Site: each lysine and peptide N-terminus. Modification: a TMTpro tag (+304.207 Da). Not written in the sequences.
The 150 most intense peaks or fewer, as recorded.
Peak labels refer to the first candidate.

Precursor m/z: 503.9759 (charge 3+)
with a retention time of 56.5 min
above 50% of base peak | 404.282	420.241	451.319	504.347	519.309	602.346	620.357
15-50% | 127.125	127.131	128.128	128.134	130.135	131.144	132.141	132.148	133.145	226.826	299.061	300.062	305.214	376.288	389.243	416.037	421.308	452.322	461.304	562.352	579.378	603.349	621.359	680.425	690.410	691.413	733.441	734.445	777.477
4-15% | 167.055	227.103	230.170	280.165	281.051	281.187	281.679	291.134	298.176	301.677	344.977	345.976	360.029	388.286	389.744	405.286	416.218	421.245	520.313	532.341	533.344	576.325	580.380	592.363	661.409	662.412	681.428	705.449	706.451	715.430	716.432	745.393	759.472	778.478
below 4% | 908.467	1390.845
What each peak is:
m/z 620.357: b3
m/z 451.319: y1
m/z 602.346: b3-H2O
m/z 420.241: b1
m/z 519.309: b2
m/z 132.141: tag reporter
m/z 579.378: y2
m/z 132.148: tag reporter
m/z 733.441: b4
m/z 680.425: y3
m/z 621.359: b3 iso1
m/z 305.214: intact tag
m/z 133.145: tag reporter
m/z 603.349: b3-H2O iso1
m/z 562.352: y2-NH3
m/z 777.477: y4
m/z 128.128: tag reporter
m/z 734.445: b4 iso1
m/z 127.125: tag reporter
m/z 130.135: tag reporter
m/z 131.144: tag reporter
m/z 127.131: tag reporter
m/z 452.322: y1 iso1
m/z 128.134: tag reporter
m/z 389.243: y4^2
m/z 705.449: a4
m/z 715.430: b4-H2O
m/z 681.428: y3 iso1
m/z 580.380: y2 iso1
m/z 662.412: y3-H2O
m/z 389.744: y4^2 iso1
m/z 520.313: b2 iso1
m/z 281.679: y2-NH3^2
m/z 421.245: b1 iso1
m/z 706.451: a4 iso1
m/z 716.432: b4-H2O iso1
m/z 759.472: y4-H2O
m/z 592.363: a3
m/z 778.478: y4 iso1
Top candidate: DVTLPTQK (high, 99%)
Mods: only the fixed ones
Protein: Uncharacterized protein (Bd1161, Q6MNS6)
Residues: 58-65
Taxon: Bdellovibrio bacteriovorus
Measured neutral mass: 1508.906 Da
Order taken from the database: none

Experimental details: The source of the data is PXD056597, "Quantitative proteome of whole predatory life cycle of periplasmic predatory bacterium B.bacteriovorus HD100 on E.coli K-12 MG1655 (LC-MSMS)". Biological source: Bdellovibrio bacteriovorus HD100. Experimental condition: strain: HD100 and K-12 MG1655; material: cell pellet; genotype: wild type; medium: Ca/HEPES buffer. Enzymatic digestion was performed using trypsin. Spectra were acquired on Orbitrap Fusion Lumos.